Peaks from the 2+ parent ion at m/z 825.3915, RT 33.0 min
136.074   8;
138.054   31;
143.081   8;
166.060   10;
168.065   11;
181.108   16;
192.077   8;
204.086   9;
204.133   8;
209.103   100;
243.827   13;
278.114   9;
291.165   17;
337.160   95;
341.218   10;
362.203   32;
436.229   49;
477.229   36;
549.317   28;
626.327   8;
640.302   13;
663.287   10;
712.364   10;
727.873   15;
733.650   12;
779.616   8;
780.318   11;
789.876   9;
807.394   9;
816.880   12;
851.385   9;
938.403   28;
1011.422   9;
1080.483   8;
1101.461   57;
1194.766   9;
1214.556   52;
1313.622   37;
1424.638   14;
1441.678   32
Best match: AHQVLYSTSGEN[Deamidated]ASGK (confident)
Theoretical neutral mass: 1648.7693 Da
Precursor error: -0.5 ppm
Backbone bonds with an ion: 12 of 15
Protein match: Myoferlin (MYOF, Q9NZM1)
Location: 793-808
Order taken from the database: T8-S9, G10-E11, G15-K16
Peak labels:
136.074   8 = immonium Y;
138.054   31 = ?;
143.081   8 = ?;
166.060   10 = ?;
168.065   11 = ?;
181.108   16 = a2;
192.077   8 = ?;
204.086   9 = ?;
204.133   8 = y2;
209.103   100 = b2;
243.827   13 = ?;
278.114   9 = ?;
291.165   17 = y3;
337.160   95 = b3;
341.218   10 = int QVL;
362.203   32 = y4;
436.229   49 = b4;
477.229   36 = y5;
549.317   28 = b5;
626.327   8 = ?;
640.302   13 = ?;
663.287   10 = y7;
712.364   10 = b6;
727.873   15 = ?;
733.650   12 = ?;
779.616   8 = ?;
780.318   11 = ?;
789.876   9 = y15++;
807.394   9 = ?;
816.880   12 = p-NH3++;
851.385   9 = y9;
938.403   28 = y10;
1011.422   9 = ?;
1080.483   8 = ?;
1101.461   57 = y11;
1194.766   9 = ?;
1214.556   52 = y12;
1313.622   37 = y13;
1424.638   14 = y14-NH3;
1441.678   32 = y14

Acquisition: Sampled organism(s): Homo sapiens. Sample details: strain: HCA2-hTert; material: primary fibroblasts; genotype: ATG7 knockout; treatment: heavy SILAC labeling (13C6 Arg, 13C6 Lys); time: 4 days of labeling; medium: SILAC MEM with 15% dialyzed FBS; setting: confluent quiescent culture. Spectra were acquired by HCD fragmentation.